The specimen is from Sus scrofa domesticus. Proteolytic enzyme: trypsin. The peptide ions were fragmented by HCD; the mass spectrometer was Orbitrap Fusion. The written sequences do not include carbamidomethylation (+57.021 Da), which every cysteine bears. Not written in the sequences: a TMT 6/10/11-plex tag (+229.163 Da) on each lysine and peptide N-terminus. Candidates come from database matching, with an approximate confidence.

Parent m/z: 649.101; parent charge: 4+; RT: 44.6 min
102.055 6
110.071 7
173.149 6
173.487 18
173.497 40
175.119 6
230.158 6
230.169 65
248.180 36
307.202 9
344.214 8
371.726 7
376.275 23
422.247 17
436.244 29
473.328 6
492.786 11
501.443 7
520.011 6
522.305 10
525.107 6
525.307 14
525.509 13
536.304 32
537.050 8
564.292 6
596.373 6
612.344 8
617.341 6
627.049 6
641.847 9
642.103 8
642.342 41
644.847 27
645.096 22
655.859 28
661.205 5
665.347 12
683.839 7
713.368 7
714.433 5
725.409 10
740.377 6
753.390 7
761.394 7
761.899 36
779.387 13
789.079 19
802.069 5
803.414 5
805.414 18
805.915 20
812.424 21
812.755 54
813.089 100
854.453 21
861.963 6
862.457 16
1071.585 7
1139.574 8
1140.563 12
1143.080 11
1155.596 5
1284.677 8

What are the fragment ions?
Imm-E 102.055; whole tag 230.169; b3++ 307.202; b1 344.214; b4++ 371.726; y1 376.275; b5++ 436.244; b6++ 492.786; y2 536.304; b3-NH3 596.373; y6++ 612.344; b9++ 642.342; p-NH3++++ 644.847; p-NH3++++ iso1 645.096; y7++ 655.859; y3 665.347; y8++ 713.368; b4-NH3 725.409; y9-NH3++ 753.390; y9++ 761.899; y4 779.387; y10++ 805.414; y10++ iso1 805.915; b5-NH3 854.453; y11++ 861.963

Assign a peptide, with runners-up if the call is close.
NLREEISPDSSKNECK
Confidence: confident

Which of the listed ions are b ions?
b1, b3, b4, b5, b6 and b9.

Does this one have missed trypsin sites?
2 missed, following R3 and K12.

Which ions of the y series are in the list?
y1, y2, y3, y4, y6, y7, y8, y9, y10 and y11.